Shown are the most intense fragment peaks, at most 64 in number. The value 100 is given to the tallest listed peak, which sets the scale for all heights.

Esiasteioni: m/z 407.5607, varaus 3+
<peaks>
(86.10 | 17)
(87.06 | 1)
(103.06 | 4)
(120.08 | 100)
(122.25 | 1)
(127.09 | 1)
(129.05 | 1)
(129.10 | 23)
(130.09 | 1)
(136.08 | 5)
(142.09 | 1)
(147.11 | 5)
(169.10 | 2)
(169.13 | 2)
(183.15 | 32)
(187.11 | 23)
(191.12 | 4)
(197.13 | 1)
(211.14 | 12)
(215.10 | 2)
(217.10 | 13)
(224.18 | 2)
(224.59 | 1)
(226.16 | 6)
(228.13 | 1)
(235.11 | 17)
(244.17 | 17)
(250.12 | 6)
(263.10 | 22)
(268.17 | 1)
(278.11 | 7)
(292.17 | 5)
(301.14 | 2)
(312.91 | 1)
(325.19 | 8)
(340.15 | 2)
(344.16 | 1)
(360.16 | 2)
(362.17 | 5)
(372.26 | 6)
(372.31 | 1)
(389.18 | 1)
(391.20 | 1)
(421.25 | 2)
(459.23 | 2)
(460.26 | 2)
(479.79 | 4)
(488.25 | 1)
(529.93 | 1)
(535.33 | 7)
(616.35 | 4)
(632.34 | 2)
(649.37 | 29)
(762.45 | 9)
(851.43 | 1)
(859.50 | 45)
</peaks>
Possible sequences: {"FDVPINYKPK": 0.99}
PTMs: none; Formula: C59H89N13O15; Precursor error: +0.1 ppm; Backbone bonds with an ion: 8 of 9; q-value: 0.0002; Neutral mass: 1219.660 Da
What each peak is: immonium F (120.08); y7 (859.50); internal-PI-CO (183.15); y5 (649.37); y1-H2O (129.10); internal-DV-CO (187.11); b2 (263.10); y2 (244.17); immonium L/I (86.10); a2 (235.11); internal-PI (211.14); y6 (762.45); y5++ (325.19); y4 (535.33); internal-NY (278.11); internal-NY-CO (250.12); y2-H2O (226.16); y3 (372.26); immonium Y (136.08); b3 (362.17); y1 (147.11); internal-YK (292.17); internal-PINYK (616.35); y8++ (479.79); y5-NH3 (632.34); b4 (459.23); internal-DV (215.10); internal-VP-CO (169.13); immonium N (87.06); internal-PINY (488.25); internal-IN (228.13); internal-INY (391.20); internal-VP (197.13); y1-NH3 (130.09); y4++ (268.17); b3-H2O (344.16)

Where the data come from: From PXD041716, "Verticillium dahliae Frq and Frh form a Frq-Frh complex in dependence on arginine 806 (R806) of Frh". The sample under study is from Verticillium dahliae JR2. Conditions of this sample: strain: JR2; material: mycelium; medium: simulated xylem medium; time: 2 days; extract: GFP pull-down eluate. Digestion was done with trypsin. Measurements were performed with Q Exactive HF as the instrument. Peaks come from MaxQuant's processed lists, in which most multiply charged fragments are given as 1+.